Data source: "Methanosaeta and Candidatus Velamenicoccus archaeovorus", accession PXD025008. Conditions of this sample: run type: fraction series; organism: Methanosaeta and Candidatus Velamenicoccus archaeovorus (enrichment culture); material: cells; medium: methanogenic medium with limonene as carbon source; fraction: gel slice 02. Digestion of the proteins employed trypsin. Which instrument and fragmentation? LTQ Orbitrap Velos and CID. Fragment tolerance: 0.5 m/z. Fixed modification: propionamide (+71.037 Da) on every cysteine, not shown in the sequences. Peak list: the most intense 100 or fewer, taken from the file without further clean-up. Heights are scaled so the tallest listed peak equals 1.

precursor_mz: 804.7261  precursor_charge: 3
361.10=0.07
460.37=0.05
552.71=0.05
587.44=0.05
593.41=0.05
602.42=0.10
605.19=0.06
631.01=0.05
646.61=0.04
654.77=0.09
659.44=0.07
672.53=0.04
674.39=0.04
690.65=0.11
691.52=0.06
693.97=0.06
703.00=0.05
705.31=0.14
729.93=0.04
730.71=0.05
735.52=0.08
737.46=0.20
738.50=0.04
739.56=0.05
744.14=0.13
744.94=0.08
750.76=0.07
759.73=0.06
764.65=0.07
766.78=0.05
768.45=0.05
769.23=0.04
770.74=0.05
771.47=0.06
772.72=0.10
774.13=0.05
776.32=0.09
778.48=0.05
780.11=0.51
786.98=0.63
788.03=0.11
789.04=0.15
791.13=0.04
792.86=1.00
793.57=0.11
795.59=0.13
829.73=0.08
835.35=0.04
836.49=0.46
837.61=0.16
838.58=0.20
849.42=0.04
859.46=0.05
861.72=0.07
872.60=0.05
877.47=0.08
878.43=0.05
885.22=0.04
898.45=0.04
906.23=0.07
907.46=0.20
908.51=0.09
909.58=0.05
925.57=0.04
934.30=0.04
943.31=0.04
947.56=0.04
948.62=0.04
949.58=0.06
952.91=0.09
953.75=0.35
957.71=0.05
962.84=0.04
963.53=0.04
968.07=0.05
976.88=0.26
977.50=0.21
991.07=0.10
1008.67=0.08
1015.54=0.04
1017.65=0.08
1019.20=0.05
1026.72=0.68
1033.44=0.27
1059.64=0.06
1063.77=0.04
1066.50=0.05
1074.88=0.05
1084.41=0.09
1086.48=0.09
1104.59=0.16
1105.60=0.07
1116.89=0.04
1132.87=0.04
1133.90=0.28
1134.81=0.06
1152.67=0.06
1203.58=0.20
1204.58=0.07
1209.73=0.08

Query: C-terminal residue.
K, that is, lysine.

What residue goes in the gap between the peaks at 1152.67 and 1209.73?
The separation is 57.06, consistent with glycine (G) at residue mass 57.02.

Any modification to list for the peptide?
No reportable modification.

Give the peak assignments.
- 460.37: y(4)
- 602.42: b(12) 2+
- 654.77: y(13) 2+
- 690.65: y(14) 2+
- 737.46: y(6)
- 738.50: y(6) isotope
- 768.45: y(16) 2+
- 780.11: b(17)-H2O 2+
- 789.04: b(17) 2+
- 836.49: y(7)
- 837.61: y(7) isotope
- 838.58: b(18) 2+
- 877.47: b(8)
- 878.43: b(8) isotope
- 907.46: y(8)
- 908.51: y(8) isotope
- 925.57: y(18) 2+
- 976.88: b(20) 2+
- 1017.65: b(21)-H2O 2+
- 1026.72: b(21) 2+
- 1033.44: b(10)
- 1084.41: y(21) 2+ or b(22) 2+
- 1086.48: b(11)-H2O
- 1104.59: b(11)
- 1105.60: b(11) isotope
- 1152.67: y(11)
- 1203.58: b(12)
- 1204.58: b(12) isotope
- 1209.73: y(12)

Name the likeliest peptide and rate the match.
SGTTDTQWGVAVGGSTAVNYVDVK, probability 0.99